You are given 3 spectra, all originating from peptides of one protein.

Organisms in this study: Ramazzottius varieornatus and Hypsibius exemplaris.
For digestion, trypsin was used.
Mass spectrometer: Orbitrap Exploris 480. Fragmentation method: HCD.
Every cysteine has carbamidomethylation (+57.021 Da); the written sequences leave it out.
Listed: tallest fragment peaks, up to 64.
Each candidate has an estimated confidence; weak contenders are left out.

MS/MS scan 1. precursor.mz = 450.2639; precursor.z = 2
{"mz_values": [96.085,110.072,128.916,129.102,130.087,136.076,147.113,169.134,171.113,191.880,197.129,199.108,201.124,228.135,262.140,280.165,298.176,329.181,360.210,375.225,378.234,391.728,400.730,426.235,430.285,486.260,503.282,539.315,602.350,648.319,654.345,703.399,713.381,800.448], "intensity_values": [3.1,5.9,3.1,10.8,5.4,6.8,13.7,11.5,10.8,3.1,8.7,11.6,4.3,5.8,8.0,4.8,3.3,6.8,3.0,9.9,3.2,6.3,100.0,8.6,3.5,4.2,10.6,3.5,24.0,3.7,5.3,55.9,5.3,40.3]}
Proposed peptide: VPTVQIDK [0.99]
Peak annotations: 129.10 (y1-H2O), 130.09 (y1-NH3), 147.11 (y1), 169.13 (a2), 171.11 (internal PT-CO), 197.13 (b2), 199.11 (internal PT), 201.12 (internal TV), 228.14 (internal VQ), 262.14 (y2), 280.17 (b3-H2O), 298.18 (b3), 329.18 (internal TVQ), 375.23 (y3), 391.73 (y7-H2O++), 400.73 (y7++), 426.24 (internal PTVQ), 486.26 (y4-NH3), 503.28 (y4), 539.32 (internal PTVQI), 602.35 (y5), 654.35 (internal PTVQID), 703.40 (y6), 800.45 (y7)

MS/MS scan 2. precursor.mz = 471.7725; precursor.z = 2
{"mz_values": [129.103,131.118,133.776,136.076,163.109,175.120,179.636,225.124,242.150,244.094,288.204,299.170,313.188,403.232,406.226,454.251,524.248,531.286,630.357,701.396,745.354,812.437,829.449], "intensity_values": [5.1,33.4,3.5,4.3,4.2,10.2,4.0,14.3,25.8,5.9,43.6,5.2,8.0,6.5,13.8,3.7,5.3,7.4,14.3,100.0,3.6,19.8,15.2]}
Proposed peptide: IQAVQDIR [0.99]
Peak annotations: 175.12 (y1), 225.12 (b2-NH3), 242.15 (b2), 244.09 (internal QD), 288.20 (y2), 299.17 (internal QAV), 313.19 (b3), 403.23 (y3), 406.23 (y7-H2O++), 531.29 (y4), 630.36 (y5), 701.40 (y6), 812.44 (y7-NH3), 829.45 (y7)

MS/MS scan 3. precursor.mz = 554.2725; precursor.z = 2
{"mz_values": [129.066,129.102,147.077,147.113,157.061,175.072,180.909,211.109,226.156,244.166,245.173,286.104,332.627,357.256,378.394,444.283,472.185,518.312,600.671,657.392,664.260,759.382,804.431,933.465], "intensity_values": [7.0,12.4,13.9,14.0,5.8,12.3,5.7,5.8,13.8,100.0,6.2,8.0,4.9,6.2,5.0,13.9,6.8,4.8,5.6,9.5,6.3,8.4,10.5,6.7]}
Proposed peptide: SSEM[+15.9949]NVSIPK [0.99]
Peak annotations: 129.10 (y1-H2O), 147.08 (a2), 147.11 (y1), 157.06 (b2-H2O), 175.07 (b2), 226.16 (y2-H2O), 244.17 (y2), 286.10 (b3-H2O), 357.26 (y3), 444.28 (y4), 657.39 (y6), 664.26 (b6), 804.43 (y7), 933.47 (y8)

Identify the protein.
Adenylyl cyclase-associated protein 1 (BV898_13230, A0A1W0WBB9, Hypsibius exemplaris).

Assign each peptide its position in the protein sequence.
IQAVQDIR (175-182), VPTVQIDK (476-483), SSEMNVSIPK (505-514).

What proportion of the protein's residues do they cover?
The peptides cover 26 of the 547 residues, i.e. 5%.